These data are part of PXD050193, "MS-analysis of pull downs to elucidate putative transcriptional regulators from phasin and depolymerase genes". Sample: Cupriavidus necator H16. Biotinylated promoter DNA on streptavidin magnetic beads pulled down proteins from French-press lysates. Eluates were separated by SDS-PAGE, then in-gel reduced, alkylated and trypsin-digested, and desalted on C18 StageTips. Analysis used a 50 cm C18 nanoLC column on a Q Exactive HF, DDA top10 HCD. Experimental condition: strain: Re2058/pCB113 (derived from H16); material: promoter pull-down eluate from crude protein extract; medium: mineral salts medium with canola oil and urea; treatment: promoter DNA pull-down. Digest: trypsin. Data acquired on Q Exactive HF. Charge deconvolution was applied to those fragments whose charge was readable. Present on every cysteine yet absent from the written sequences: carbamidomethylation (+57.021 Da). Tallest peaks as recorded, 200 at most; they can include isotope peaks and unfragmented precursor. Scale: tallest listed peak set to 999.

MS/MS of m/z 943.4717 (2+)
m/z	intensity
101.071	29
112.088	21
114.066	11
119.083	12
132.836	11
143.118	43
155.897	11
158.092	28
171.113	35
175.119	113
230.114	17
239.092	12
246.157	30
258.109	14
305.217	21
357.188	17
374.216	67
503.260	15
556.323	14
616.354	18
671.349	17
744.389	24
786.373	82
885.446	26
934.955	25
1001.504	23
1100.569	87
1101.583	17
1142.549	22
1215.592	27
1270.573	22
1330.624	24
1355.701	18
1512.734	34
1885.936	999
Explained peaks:
101.071	immonium Q
112.088	immonium R-NH3
143.118	a2
158.092	y1-NH3
171.113	b2
175.119	y1
246.157	y2
357.188	y3-NH3
374.216	y3
503.260	y4
556.323	b5
671.349	b6
786.373	b7
885.446	b8
934.955	precursor-NH3++
1001.504	y8
1100.569	y9
1142.549	b10
1215.592	y10
1330.624	y11
1512.734	b13
1885.936	precursor
Peptide: GLTQRDDVQEQLEQAR
ID confidence: 0.99
Modified residues: none | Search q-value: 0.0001 | Taxon: Cupriavidus necator